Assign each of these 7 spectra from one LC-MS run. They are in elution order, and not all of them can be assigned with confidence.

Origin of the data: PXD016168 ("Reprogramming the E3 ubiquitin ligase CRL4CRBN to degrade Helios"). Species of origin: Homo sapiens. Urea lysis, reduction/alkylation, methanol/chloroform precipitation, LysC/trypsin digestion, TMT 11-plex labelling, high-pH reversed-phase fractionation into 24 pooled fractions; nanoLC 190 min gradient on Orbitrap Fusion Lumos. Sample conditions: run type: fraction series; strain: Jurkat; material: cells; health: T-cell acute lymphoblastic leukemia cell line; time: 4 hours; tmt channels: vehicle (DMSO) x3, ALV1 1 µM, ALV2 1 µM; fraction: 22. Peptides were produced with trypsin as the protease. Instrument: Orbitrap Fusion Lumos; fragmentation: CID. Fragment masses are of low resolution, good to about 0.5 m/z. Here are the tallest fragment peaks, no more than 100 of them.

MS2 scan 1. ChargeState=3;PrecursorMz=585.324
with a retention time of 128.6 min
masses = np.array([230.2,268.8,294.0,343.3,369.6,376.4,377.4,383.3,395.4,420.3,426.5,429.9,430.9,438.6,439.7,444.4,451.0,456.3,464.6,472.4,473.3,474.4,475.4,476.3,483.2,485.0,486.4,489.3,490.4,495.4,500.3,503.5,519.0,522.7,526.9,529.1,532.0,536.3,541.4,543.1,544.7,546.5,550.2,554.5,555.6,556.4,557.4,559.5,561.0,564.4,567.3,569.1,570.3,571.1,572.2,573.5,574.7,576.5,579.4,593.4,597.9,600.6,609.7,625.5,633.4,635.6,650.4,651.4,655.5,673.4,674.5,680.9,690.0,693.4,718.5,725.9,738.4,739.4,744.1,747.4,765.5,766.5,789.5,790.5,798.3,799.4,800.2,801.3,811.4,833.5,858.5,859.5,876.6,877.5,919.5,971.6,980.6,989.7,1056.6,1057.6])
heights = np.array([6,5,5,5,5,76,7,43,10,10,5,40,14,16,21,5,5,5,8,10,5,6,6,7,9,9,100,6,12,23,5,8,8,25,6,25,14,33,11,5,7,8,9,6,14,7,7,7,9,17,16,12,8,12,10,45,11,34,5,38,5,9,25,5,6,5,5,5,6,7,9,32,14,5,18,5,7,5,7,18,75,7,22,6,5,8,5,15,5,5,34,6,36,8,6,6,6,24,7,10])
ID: [+229.1629]-IFVEASLN[+0.9840]GGC[+57.0215]K[+229.1629]
Est. probability: 95%
Elemental formula: C72[13C]8H130N16[15N]2O23S | Protein's organism: Homo sapiens | Neutral mass: 1752.950 Da
Assigned peaks:
b7-H2O²⁺ 486.4
y1 376.4
y5 765.5
y5²⁺ 383.3
b6-H2O²⁺ 429.9
y3 593.4
b6 876.6
b6-H2O 858.5
y2 536.3
b11-H2O²⁺ 680.9
b7 989.7
b7²⁺ 495.4
b5 789.5
y6²⁺ 439.7
y5-H2O 747.4
b4 718.5
b11²⁺ 690.0
b2 490.4
b2-H2O 472.4
y7²⁺ 483.2
b6 isotope 877.5
y8²⁺ 519.0
y1 isotope 377.4
y5 isotope 766.5
b5 isotope 790.5
b7-H2O 971.6
b6-H2O isotope 859.5
b1 343.3
y4 650.4

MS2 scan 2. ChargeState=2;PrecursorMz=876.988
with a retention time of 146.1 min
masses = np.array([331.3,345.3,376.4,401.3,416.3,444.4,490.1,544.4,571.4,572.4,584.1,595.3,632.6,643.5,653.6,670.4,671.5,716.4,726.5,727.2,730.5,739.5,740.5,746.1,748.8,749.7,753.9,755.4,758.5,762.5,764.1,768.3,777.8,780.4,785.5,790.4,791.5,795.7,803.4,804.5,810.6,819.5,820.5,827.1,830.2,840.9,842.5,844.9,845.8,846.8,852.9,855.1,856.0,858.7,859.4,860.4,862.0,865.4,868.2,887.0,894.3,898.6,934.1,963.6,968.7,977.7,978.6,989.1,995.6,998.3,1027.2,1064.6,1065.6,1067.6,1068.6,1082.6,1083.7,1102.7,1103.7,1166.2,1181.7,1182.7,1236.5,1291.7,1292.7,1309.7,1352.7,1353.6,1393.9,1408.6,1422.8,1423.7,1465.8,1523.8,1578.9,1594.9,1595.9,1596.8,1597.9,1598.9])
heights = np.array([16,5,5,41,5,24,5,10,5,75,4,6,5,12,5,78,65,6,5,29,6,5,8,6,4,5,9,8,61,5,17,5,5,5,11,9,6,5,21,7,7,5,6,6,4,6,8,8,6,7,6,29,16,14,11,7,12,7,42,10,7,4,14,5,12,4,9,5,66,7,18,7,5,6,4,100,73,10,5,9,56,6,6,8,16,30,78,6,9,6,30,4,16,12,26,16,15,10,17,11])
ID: [+229.1629]-TLQVSPLDN[-17.0265]GDLIR
Est. probability: 70%
Neutral mass: 1751.961 Da
Assigned peaks:
y10 1082.6
y6 670.4
b11 1352.7
b3 572.4
y9 995.6
b5 758.5
y11 1181.7
precursor-H2O²⁺ 868.2
y3 401.3
y12 1309.7
y13 1422.8
b13 1578.9
b2 444.4
b12 1465.8
b1 331.3
y12-NH3 1292.7
a4 643.5
b7 968.7
y7 785.5
a3 544.4
y9-NH3 978.6
y12-H2O 1291.7
b5-H2O 740.5
y10-H2O 1064.6
b11 isotope 1353.6
a5 730.5
y11 isotope 1182.7
y7-NH3 768.3
a2 416.3
y8 898.6
y13 isotope 1423.7

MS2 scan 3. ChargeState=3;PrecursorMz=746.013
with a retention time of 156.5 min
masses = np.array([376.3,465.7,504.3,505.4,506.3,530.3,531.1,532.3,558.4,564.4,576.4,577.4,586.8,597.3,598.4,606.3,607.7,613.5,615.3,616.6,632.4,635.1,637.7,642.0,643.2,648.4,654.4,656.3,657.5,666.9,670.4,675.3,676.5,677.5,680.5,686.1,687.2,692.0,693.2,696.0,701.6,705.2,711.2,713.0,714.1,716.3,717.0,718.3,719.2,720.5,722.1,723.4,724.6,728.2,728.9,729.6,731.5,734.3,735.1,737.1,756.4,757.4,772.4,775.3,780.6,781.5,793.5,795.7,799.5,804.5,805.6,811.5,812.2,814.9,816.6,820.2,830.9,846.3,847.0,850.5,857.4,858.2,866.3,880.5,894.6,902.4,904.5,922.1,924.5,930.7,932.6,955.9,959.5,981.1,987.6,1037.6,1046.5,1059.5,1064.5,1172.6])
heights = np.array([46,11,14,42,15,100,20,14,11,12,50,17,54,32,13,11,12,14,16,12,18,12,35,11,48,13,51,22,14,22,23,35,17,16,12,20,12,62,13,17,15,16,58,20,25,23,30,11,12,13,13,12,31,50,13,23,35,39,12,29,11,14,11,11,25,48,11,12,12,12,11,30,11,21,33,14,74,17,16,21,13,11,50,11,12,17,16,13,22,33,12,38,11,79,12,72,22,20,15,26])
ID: [+229.1629]-C[+57.0215]NQIANELC[+57.0215]EC[+57.0215]PELLGS
Est. probability: 90%
Elemental formula: C88[13C]4H151N24[15N]O33S3 | Protein's organism: Homo sapiens | Neutral mass: 2235.017 Da
Assigned peaks:
b14²⁺ 981.1
b15²⁺ 1037.6
b8²⁺ 586.8
b10²⁺ 731.5
b5 816.6
b11²⁺ 811.5
b8 1172.6
b9²⁺ 666.9
b13²⁺ 924.5
b7 1059.5
b3 632.4
y8 904.5
y6 615.3
y9 1064.5
b2 504.3
y7 775.3

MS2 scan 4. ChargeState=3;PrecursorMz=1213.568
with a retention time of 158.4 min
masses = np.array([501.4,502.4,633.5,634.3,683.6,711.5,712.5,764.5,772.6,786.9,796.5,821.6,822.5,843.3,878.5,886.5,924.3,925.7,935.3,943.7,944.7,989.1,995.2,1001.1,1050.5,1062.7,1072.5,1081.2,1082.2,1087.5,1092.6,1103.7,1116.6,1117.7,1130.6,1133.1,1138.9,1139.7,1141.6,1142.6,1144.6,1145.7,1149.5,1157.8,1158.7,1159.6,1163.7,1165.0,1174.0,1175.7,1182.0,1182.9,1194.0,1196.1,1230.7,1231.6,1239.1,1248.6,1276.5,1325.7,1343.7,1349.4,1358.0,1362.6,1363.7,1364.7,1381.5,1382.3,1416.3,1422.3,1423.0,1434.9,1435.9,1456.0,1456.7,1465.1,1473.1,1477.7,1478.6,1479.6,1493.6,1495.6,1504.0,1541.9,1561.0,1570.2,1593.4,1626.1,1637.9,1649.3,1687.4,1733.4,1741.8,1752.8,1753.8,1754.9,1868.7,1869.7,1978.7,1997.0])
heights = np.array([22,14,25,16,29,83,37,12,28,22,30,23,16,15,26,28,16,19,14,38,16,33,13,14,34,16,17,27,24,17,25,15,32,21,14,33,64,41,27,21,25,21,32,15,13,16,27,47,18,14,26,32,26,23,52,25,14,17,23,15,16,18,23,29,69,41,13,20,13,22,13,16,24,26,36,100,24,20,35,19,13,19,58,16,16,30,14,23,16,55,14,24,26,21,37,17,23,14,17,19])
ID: [+229.1629]-LASPLPPQEASN[+0.9840]HAQDC[+57.0215]DDSMGYQYPFTLR
Est. probability: 45%
Also possible: [+229.1629]-LASPLPPQ[+0.9840]EASNHAQDC[+57.0215]DDSMGYQYPFTLR (confidence 30%); [+229.1629]-LASPLPPQEASNHAQDC[+57.0215]DDSMGYQ[+0.9840]YPFTLR (confidence 10%)
Protein's organism: Homo sapiens | Neutral mass: 3637.682 Da
Assigned peaks (top candidate):
y25²⁺ 1465.1
b5 711.5
b19²⁺ 1138.9
b25²⁺ 1504.0
b5 isotope 712.5
b20²⁺ 1182.9
y27²⁺ 1570.2
y6 796.5
y11 1362.6
b15²⁺ 886.5
y9 1144.6
y5 633.5
b12 1435.9
b22²⁺ 1276.5
b23²⁺ 1358.0
b3 501.4
b13²⁺ 786.9
b24²⁺ 1422.3
y14 1752.8
y12 1477.7
b23-H2O²⁺ 1349.4
y8 1087.5
y21²⁺ or b21-H2O²⁺ 1239.1
y24²⁺ 1416.3

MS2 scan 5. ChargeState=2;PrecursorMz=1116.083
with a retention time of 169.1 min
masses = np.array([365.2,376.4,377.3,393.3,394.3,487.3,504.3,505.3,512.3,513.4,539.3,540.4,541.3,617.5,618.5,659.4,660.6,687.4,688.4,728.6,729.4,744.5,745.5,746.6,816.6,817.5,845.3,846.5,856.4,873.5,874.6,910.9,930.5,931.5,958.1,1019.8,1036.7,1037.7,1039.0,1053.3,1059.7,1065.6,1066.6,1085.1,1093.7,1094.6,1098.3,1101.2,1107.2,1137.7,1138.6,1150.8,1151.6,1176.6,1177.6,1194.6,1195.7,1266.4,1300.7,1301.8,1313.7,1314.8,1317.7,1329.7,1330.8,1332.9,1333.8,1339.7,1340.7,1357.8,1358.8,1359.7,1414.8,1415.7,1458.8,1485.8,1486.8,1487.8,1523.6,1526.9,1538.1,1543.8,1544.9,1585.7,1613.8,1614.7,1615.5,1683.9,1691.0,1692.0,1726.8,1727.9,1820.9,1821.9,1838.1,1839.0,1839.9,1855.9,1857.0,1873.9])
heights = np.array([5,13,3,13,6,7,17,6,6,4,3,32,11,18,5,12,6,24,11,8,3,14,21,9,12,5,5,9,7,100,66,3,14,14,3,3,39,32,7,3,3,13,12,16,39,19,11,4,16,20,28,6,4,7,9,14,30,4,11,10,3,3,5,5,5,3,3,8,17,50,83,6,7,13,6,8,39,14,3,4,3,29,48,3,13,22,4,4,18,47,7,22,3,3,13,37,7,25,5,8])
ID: [+229.1629]-YFFGEGYTYGAQ[+0.9840]LQK[+229.1629]
Est. probability: 65%
Also possible: [+229.1629]-YFFGEGYTYGAQLQ[+0.9840]K[+229.1629] (confidence 25%)
Protein's organism: Homo sapiens | Neutral mass: 2230.151 Da
Assigned peaks (top candidate):
b5 873.5
y10 1358.8
b9 1357.8
y12 1544.9
y13 1692.0
b7 1093.7
y14 1839.0
y7 1037.7
b2 540.4
y8 1138.6
b14 1855.9
b3 687.4
b12 1614.7
b13 1727.9
b7 isotope 1094.6
y3 617.5
y10-H2O 1340.7
y2 504.3
precursor-H2O²⁺ 1107.2
b6 930.5
y11 1487.8
b4 744.5
b8 1194.6
b1 393.3
a7 1065.6
y1 376.4
a3 659.4
b3 isotope 688.4
b2 isotope 541.3
y9 1301.8
y13²⁺ 846.5
b9-H2O 1339.7
y4-H2O 728.6
b11 1485.8
y2-NH3 487.3
b10 1414.8
y14 isotope 1839.9
b8-H2O 1176.6
y10 isotope 1359.7
a2 512.3
y2 isotope 505.3
y3 isotope 618.5
a1 365.2
a9 1329.7
y5 817.5
b14 isotope 1857.0
y12-H2O 1526.9
y14-H2O 1820.9
y1 isotope 377.3

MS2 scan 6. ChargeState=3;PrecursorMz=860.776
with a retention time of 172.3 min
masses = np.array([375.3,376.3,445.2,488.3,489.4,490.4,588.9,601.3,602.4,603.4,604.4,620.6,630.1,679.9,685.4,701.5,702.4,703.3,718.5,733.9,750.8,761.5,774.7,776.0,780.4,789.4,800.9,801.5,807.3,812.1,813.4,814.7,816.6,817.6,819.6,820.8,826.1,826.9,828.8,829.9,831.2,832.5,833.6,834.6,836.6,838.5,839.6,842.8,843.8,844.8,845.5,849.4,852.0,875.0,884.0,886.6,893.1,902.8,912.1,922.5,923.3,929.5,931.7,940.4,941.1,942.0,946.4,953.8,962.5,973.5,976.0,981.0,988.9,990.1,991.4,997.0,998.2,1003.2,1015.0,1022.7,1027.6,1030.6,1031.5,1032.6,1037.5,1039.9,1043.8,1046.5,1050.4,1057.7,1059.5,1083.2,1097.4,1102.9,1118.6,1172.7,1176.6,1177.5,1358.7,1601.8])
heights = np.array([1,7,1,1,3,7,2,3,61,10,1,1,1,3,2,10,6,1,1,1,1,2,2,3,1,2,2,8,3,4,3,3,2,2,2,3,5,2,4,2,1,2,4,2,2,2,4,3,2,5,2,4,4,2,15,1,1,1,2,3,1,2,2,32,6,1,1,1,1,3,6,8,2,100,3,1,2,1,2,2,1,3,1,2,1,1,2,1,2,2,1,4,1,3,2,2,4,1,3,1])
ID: [+229.1629]-FHMVDGN[+0.9840]VSGEFTDLVPEK[+229.1629]
Est. probability: 80%
Neutral mass: 2579.306 Da
Assigned peaks:
b16²⁺ 990.1
y3 602.4
b15²⁺ 940.4
b14²⁺ 884.0
y4 701.5
y3 isotope 603.4
b16-H2O²⁺ 981.0
y1 376.3
y5 814.7
y7 1030.6
b14-H2O²⁺ 875.0

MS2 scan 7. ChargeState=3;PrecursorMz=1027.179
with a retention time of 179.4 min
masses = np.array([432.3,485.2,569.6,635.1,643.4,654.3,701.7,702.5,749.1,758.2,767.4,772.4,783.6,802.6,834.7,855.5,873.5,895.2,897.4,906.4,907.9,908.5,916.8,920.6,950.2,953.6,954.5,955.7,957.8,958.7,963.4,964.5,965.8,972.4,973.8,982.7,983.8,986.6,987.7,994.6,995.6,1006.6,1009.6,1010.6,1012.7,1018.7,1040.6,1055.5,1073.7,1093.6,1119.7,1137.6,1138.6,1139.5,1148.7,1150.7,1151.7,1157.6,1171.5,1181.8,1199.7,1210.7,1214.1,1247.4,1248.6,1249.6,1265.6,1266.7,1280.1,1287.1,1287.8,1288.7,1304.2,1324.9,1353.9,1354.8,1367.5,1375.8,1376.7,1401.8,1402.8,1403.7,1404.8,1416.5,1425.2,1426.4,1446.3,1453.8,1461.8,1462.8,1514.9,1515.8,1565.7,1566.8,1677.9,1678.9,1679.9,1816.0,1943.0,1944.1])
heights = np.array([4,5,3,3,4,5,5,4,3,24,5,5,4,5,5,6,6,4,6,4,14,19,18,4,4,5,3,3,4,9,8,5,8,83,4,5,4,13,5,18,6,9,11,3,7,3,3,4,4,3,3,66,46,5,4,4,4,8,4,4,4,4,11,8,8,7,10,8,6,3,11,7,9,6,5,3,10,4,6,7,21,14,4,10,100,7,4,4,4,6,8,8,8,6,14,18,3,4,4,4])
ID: [+229.1629]-TTPNETISTLNLYHQPSWIFC[+57.0215]N[+0.9840]GR
Est. probability: 90%
Elemental formula: C134[13C]4H208N35[15N]O42S | Protein's organism: Homo sapiens | Neutral mass: 3078.515 Da
Assigned peaks:
b15²⁺ 972.4
y9 1137.6
y9 isotope 1138.6
b12²⁺ 758.2
y11 1402.8
y13 1678.9
b13 1677.9
y11 isotope 1403.7
b14²⁺ 907.9
b7 986.6
b10 1287.8
b21²⁺ 1367.5
y10 1265.6
a7 958.7
y12 1565.7
y10 isotope 1266.7
y10-NH3 1248.6
b12 isotope 1515.8
b12 1514.9
b11 1401.8
b10 isotope 1288.7
y10-NH3 isotope 1249.6
b6-H2O 855.5
y22²⁺ 1324.9
b6 873.5
y12 isotope 1566.8
y6 767.4
b5 772.4
y5 654.3
b7 isotope 987.7
b4 643.4
y12²⁺ 783.6
b15 isotope 1944.1
b8 1073.7
b15 1943.0
b2 432.3
y13 isotope 1679.9
y8 1040.6